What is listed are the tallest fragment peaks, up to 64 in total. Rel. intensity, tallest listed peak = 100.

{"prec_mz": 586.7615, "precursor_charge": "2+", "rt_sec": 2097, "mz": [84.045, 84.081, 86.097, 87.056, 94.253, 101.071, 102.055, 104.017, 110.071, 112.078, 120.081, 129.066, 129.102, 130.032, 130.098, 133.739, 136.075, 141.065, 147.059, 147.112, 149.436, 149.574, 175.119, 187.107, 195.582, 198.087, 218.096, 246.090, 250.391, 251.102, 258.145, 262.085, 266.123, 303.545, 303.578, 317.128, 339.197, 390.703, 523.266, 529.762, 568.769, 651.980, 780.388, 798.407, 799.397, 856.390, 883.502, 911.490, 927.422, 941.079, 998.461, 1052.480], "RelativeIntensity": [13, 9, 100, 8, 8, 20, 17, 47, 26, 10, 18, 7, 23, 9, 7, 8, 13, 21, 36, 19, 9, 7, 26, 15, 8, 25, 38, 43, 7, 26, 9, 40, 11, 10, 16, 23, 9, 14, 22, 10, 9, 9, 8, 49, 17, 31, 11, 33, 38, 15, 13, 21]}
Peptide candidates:
1. C(+71.04)AAGFEYGQR | 99%
Molecular formula: C50H73N15O16S | Calculated monoisotopic mass: 1171.5080 Da | Error: +0.3 ppm | Share of listed intensity explained: 34% | Backbone bonds with an ion: 5 of 9 | Taxon: Bos taurus | Neutral mass: 1171.508 Da
Matched peaks:
- 84.045: Imm-E-H2O
- 101.071: Imm-Q
- 102.055: Imm-E
- 120.081: Imm-F
- 136.075: Imm-Y
- 147.059: a1
- 175.119: y1
- 218.096: a2
- 246.090: b2
- 317.128: b3
- 523.266: y4
- 856.390: y7
- 927.422: y8
- 998.461: y9

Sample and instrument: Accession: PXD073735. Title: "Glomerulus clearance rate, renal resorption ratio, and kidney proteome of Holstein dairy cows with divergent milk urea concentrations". Derived from Bos taurus. The sample: strain: German Holstein; material: kidney cortex and medulla; medium: total mixed ration, 15% crude protein. Proteins were subjected to digestion with trypsin. Instrument = Q Exactive HF.